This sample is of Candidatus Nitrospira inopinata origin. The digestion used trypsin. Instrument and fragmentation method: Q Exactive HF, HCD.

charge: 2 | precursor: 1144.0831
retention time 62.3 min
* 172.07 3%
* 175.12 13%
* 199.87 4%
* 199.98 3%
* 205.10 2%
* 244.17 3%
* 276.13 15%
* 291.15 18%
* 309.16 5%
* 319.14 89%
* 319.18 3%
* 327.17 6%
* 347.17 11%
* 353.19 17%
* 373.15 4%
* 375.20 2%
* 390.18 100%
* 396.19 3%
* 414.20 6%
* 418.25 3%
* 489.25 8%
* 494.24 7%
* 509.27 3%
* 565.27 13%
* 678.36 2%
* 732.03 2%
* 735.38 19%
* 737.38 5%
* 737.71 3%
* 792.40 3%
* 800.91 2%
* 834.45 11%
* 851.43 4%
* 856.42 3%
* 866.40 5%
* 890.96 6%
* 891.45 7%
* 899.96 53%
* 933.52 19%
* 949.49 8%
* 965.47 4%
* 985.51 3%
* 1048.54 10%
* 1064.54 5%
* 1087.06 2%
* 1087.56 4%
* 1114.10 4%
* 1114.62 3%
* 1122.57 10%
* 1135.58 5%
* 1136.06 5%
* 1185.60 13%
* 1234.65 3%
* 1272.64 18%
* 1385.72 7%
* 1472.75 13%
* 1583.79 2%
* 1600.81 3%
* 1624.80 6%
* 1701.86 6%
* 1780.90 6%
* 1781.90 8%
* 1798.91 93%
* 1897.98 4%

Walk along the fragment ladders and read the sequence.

The precursor ion (m/z 1144.0831, charge 2+) has a neutral mass of 2286.152 Da.

y ions in order from the C-terminus, measured from water plus a proton (19.018):
y1 175.12: +156.10 = R
y? 494.24: +319.12 = unidentified residues
y? 565.27: +71.03 = A
y? 678.36: +113.09 = L/I
y? 735.38: +57.02 = G
y? 834.45: +99.07 = V
y? 933.52: +99.07 = V
y? 1048.54: +115.02 = D
y? 1185.60: +137.06 = H
y? 1272.64: +87.04 = S
y? 1385.72: +113.08 = L/I
y? 1472.75: +87.03 = S
y? 1600.81: +128.06 = Q
y? 1701.86: +101.05 = T
y? 1798.91: +97.05 = P
y? 1897.98: +99.07 = V
Last y -> MH+ (whole peptide): 389.18 = unidentified residues

b series, N-terminal residue first, counted from a proton (1.007):
b2 172.07: +171.06 = a gap that could be G + N
b3 319.14: +147.07 = F
b4 390.18: +71.04 = A
b5 489.25: +99.07 = V

These steps get as far as <gap 171.06>FAVPTQSLSHDVVGLA<gap 319.12>R, leaving the gaps open. Any L could be I.

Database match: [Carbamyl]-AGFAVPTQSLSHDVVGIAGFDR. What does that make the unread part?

- [Carbamyl]-AG: calculated 171.064, observed 171.06
- GFD: calculated 319.117, observed 319.12
Calculated mass 2286.139 Da; observed 2286.152 Da.

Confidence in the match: 90%
Peak assignments: 175.12 [y1]; 494.24 [y4]; 565.27 [y5]; 678.36 [y6]; 735.38 [y7]; 834.45 [y8]; 933.52 [y9]; 1048.54 [y10]; 1185.60 [y11]; 1272.64 [y12]; 1385.72 [y13]; 1472.75 [y14]; 1600.81 [y15]; 800.91 [y15^2]; 1701.86 [y16]; 851.43 [y16^2]; 1798.91 [y17]; 899.96 [y17^2]; 1897.98 [y18]; 949.49 [y18^2]; 1087.06 [y21^2]; 172.07 [b2]; 319.14 [b3]; 390.18 [b4]; 489.25 [b5]; 1583.79 [y15-NH3]; 792.40 [y15-NH3^2]; 1780.90 [y17-H2O]; 1781.90 [y17-NH3]; 890.96 [y17-H2O^2]; 891.45 [y17-NH3^2]; 291.15 [a3]; 1135.58 [parent-NH3^2]; 205.10 [internal-GF]; 276.13 [internal-GFA]; 309.16 [internal-PTQ-H2O]; 327.17 [internal-PTQ]; 375.20 [internal-GFAV]; 414.20 [internal-PTQS]; 1087.56 [y21^2 M+1]